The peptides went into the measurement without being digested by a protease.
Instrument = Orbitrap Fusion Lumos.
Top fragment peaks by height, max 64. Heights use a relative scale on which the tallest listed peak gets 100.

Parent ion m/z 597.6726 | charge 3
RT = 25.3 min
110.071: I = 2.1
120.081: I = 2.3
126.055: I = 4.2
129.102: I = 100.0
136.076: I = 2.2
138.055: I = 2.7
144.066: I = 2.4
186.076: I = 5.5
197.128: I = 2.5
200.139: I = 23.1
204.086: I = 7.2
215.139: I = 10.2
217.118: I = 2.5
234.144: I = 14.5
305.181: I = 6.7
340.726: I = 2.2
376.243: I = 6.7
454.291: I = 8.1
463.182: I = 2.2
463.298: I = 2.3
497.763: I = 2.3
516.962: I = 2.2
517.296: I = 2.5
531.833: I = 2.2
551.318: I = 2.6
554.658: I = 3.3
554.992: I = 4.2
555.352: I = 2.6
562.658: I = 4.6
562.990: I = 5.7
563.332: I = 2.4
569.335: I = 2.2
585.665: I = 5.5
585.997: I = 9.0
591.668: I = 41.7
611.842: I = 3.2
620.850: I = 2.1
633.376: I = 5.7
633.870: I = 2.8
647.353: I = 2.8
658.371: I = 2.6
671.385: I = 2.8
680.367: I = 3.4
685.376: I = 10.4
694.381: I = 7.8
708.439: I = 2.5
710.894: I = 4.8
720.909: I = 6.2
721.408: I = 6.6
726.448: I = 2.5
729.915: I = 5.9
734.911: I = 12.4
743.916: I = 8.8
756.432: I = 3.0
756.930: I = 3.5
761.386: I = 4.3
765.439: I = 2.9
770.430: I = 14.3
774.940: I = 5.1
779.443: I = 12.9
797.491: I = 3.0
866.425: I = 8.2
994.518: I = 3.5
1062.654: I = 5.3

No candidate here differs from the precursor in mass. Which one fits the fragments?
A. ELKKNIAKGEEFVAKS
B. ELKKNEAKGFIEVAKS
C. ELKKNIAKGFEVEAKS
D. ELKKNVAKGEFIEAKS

Candidate A. Ion matches (b and y): 16 for A, 7 for B, 12 for C and 7 for D.

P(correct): 99%
Fragment ions: F immonium at 120.08 | int AK at 200.14 | a2 at 215.14 | y2-NH3 at 217.12 | y2 at 234.14 | y3 at 305.18 | b8-H2O 2+ at 454.29 | int GEEF at 463.18 | b8 2+ at 463.30 | y9 2+ at 497.76 | y14 3+ at 516.96 | y14 3+ isotope at 517.30 | y5 at 551.32 | y15 3+ at 554.66 | y15 3+ isotope at 554.99 | precursor-H2O 3+ at 591.67 | b11-H2O 2+ at 611.84 | b11 2+ at 620.85 | y6 at 680.37 | b12-H2O 2+ at 685.38 | b12 2+ at 694.38 | b6-H2O at 708.44 | y13 2+ at 710.89 | b6 at 726.45 | b13-H2O 2+ at 734.91 | b13 2+ at 743.92 | b14-H2O 2+ at 770.43 | y14 2+ at 774.94 | b14 2+ at 779.44 | b7 at 797.49 | y8 at 866.43 | y9 at 994.52